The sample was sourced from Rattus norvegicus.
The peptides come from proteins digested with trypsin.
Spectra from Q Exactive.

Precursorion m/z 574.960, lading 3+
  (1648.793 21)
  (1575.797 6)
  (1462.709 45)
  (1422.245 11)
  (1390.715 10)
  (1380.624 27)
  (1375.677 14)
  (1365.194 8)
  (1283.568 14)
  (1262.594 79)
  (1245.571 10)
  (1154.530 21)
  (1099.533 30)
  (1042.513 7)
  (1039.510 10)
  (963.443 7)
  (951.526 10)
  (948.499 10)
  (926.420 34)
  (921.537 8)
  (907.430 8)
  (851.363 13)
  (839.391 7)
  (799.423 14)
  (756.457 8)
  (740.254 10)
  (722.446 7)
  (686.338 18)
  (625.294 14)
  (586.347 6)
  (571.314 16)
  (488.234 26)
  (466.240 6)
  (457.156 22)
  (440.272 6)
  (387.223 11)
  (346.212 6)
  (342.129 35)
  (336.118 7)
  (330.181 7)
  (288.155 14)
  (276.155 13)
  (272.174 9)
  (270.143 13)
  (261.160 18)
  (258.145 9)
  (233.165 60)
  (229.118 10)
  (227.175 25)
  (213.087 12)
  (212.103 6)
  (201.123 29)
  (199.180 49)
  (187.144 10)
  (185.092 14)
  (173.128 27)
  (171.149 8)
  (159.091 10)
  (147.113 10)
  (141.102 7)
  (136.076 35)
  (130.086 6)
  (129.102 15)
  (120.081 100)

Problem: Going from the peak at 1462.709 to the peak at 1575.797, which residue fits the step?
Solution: The residue matching the gap of 113.088 is leucine or isoleucine (L/I), residue mass 113.084.

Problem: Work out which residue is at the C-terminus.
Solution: K, lysine.

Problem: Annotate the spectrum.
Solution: 120.081: immonium F, 129.102: y1-H2O, 130.086: y1-NH3, 136.076: immonium Y, 147.113: y1, 173.128: internal LS-CO, 201.123: internal LS, 229.118: internal LD, 233.165: a2, 261.160: b2, 330.181: b3-H2O, 336.118: internal YGD, 440.272: y3, 571.314: y4, 686.338: y5, 799.423: y6, 1042.513: y8, 1099.533: y9, 1245.571: y10-NH3, 1262.594: y10, 1375.677: y11, 1462.709: y12, 1575.797: y13

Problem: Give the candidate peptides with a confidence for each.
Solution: {"FLSLYGDQLDMHRK": "99%"}
Probable co-eluting peptide: LLDPEDISVDHPDEK (3+, m/z 574.61): 227.175: b2, 276.155: y2, 488.234: y4, 625.294: y5, 839.391: y7, 926.420: y8, 1039.510: y9, 1154.530: y10, 1283.568: y11, 1380.624: y12